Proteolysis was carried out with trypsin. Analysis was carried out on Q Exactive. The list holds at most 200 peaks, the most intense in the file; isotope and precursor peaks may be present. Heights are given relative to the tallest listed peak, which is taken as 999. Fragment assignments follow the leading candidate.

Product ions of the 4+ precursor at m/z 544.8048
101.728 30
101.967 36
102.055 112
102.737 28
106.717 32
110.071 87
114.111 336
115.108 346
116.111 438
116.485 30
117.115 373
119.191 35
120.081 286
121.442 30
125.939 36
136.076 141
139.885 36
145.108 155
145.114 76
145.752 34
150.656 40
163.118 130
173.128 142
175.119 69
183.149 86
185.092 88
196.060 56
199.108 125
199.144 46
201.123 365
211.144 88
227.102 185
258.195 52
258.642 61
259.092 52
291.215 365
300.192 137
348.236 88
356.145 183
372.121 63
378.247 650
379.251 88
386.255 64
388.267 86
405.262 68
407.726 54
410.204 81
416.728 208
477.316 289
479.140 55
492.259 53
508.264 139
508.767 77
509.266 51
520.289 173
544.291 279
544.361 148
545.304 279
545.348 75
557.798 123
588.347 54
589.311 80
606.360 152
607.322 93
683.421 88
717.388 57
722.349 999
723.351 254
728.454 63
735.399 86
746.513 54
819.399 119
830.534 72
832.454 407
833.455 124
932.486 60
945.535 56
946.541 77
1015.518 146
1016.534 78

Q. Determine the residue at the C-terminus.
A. K, that is, lysine.

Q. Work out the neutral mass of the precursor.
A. 2175.190 Da, from (m/z − 1.00728) × 4.

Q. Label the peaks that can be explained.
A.
102.06: imm E
114.11: tag reporter
115.11: tag reporter
116.11: tag reporter
117.12: tag reporter
120.08: imm F
145.11: intact tag
173.13: internal TV-CO
183.15: internal PI-CO
199.11: internal PE-CO
199.14: internal VV
201.12: internal TV
211.14: internal PI
227.10: internal PE
258.20: b1
259.09: internal EE
291.22: y1
300.19: internal TVV
356.15: internal PEE
378.25: y2
379.25: y2 isotope
405.26: b2
407.73: y6-H2O++
416.73: y6++
477.32: y3
520.29: b3
588.35: y4-H2O
589.31: b4-H2O
606.36: y4
607.32: b4
717.39: y5-H2O
722.35: b5
723.35: b5 isotope
735.40: y5
819.40: b6
832.45: y6
833.46: y6 isotope
932.49: b7
945.54: y7
1015.52: b8-H2O

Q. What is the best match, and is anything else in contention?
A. [iTRAQ4plex]-LFDSDPITVVLPEEVSK[iTRAQ4plex]
Reliability: very strong
Also possible: nothing close

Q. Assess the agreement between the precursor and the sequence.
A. From the calculated m/z, 544.8052, an error of -0.8 ppm follows.

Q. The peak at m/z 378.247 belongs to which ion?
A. That's y2 at m/z 378.247, in other words the last 2 residues (SK), charge 1+.

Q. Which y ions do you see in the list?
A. y1, y2, y3, y4, y5, y6 and y7.

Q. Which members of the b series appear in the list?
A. b1, b2, b3, b4, b5, b6 and b7.